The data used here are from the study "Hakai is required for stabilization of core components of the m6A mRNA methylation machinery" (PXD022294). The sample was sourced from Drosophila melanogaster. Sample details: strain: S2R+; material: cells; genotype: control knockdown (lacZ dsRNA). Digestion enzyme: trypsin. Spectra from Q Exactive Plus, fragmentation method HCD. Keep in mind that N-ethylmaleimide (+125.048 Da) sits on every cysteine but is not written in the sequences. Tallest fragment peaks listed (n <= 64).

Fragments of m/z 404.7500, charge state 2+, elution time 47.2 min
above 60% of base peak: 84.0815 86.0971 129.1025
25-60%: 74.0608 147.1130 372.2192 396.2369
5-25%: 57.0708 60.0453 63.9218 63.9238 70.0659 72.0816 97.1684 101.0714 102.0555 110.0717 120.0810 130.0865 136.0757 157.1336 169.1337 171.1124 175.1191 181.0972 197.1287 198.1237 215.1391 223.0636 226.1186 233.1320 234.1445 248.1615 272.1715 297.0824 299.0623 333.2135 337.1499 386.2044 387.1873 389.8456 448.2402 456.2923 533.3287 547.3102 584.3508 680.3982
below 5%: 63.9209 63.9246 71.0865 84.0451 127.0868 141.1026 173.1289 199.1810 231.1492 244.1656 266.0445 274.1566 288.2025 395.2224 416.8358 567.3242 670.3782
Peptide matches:
1) KFALTTK	very likely
Modified residues: none | Molecular formula: C38H65N9O10 | Calculated mass: 807.4854 Da | Explained intensity: 48% | Cleavages seen: 4 of 6 | Protein match: non-specific serine/threonine protein kinase (hppy, A1ZBH7) | Residues: 958-964 | Species: Drosophila melanogaster | Neutral mass: 807.485 Da
Annotated peaks: 147.11: y1; 248.16: y2; 533.33: y5; 680.40: y6; 129.10: y1-H2O; 130.09: y1-NH3; 272.17: b5-H2O 2+; 396.24: prec-NH3 2+; 74.06: Imm-T; 84.08: Imm-K-NH3; 86.10: Imm-L/I; 120.08: Imm-F